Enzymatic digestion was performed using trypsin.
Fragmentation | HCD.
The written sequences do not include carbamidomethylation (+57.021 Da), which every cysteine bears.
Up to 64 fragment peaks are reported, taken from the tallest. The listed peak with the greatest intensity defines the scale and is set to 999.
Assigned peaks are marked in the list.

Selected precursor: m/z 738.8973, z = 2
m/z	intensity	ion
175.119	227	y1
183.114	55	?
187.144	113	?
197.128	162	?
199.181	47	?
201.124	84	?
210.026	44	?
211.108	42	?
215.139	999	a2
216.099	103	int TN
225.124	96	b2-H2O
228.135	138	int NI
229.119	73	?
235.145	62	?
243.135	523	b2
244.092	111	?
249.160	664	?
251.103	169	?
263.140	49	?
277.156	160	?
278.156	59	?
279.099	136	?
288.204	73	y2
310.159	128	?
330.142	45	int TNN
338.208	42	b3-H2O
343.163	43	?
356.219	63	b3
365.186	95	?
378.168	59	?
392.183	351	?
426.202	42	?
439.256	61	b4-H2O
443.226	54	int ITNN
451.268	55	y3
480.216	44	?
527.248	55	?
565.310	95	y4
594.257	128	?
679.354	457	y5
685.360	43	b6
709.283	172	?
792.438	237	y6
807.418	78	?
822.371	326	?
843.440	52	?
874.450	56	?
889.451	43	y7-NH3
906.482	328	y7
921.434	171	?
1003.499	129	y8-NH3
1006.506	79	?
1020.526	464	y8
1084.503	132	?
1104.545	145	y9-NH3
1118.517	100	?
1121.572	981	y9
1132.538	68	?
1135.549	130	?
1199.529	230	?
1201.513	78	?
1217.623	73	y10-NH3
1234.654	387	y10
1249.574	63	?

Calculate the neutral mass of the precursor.
The neutral mass is 1475.780 Da, from (m/z − 1.00728) × 2.

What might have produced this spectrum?
EIITNNINNYIR, probability 0.99
Apparently also in the isolation window: YLDYVLDNDSMK (2+, m/z 738.34): b2 277.156, y2 278.156, y3 365.186, b3 392.183, y4 480.216, y5 594.257, y6 709.283, y7 822.371, y8 921.434, y9 1084.503, y10 1199.529